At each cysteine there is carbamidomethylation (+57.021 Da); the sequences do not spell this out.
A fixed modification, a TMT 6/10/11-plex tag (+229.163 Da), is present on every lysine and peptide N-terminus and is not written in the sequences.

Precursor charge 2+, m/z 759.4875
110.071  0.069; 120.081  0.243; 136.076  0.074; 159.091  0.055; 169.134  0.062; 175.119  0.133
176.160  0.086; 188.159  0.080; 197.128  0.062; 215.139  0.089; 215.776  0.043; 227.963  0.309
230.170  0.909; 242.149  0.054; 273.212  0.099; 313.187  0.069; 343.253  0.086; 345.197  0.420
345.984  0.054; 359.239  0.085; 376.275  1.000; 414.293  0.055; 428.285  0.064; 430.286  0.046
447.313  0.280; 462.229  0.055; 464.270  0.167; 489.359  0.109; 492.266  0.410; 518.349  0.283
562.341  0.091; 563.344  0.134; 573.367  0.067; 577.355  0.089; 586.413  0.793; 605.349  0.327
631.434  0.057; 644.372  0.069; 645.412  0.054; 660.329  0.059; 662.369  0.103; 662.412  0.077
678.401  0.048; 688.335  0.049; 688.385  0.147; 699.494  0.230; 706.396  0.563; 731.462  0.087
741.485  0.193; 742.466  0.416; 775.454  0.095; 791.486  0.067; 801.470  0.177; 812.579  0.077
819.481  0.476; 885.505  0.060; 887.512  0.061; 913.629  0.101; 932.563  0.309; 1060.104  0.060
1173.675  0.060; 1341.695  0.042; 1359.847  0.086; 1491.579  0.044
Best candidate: DFITLLPIK
Probability correct: 99%
Lower-ranked matches: none
Mods: only the fixed ones | Precursor error: -2.0 ppm | Cleavages seen: 8 of 8 | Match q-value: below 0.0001 | Taxon: Drosophila melanogaster
Fragment assignments: 376.28 y1, 230.17 tag ion, 586.41 y3, 706.40 b4, 819.48 b5, 345.20 b1, 492.27 b2, 605.35 b3, 932.56 b6, 120.08 Imm-F, 699.49 y4, 801.47 b5-H2O, 464.27 a2, 688.39 b4-H2O, 489.36 y2, 913.63 y6, 577.36 a3, 215.14 int IT, 812.58 y5, 791.49 a5, 197.13 int IT-H2O, 678.40 a4

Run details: In terms of species, the sample is from Drosophila melanogaster. The sample: material: embryos; time: 18-24 h after egg laying; extract: anti-HA immunoprecipitation; mixed conditions: BRWD3-HA IP and Oregon-R control IP, 3 replicates each. The peptides result from digestion with trypsin. Fragmentation: HCD; instrument: Orbitrap Fusion.